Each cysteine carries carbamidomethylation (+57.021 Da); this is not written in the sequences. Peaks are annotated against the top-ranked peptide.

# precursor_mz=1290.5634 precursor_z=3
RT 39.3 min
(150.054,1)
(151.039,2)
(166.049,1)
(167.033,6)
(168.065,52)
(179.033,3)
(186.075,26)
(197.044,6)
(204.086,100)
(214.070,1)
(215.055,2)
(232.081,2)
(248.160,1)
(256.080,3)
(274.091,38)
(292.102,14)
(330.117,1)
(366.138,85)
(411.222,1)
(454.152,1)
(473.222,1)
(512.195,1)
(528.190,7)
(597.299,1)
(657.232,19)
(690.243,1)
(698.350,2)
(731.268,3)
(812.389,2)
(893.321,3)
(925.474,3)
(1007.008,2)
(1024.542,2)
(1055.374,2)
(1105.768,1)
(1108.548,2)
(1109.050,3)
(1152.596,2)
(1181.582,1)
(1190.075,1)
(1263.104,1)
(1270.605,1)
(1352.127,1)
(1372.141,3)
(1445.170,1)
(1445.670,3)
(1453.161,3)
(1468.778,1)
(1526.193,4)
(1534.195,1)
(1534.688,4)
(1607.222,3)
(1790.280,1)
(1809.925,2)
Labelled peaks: {"y2 +TK": 248.160, "y3 +Y": 411.222, "y4 +W": 597.299, "y5 +T": 698.350, "y6 +N": 812.389, "y7 +L": 925.474, "y8 +V": 1024.542, "y9 +Q": 1152.596, "HexNAc-2H2O": 168.065, "HexNAc-H2O": 186.075, "HexNAc": 204.086, "NeuAc-H2O": 274.091, "NeuAc": 292.102, "HexHexNAc": 366.138, "HexHexNAcFuc": 512.195, "Hex2HexNAc": 528.190, "HexHexNAcNeuAc": 657.232, "Y1++": 1007.008, "Y2++": 1108.548, "Y2+Fuc++": 1181.582, "Y4++": 1270.605, "Y0": 1809.925, "Y2++ 13C": 1109.050}
Sequences that fit: {"LN[+2059.7349]DTTLQVLNTWYTK": "fairly confident"}
Mods: an N-glycan of composition HexNAc4Hex5Fuc1NeuAc1 on N2
Theoretical neutral mass: 3868.6658 Da
Mass error: +0.7 ppm
Matched intensity: 84%
Bond coverage: 8 of 14
Measured neutral mass: 3868.668 Da

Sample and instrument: Proteolysis: trypsin. Ion dissociation was performed by HCD.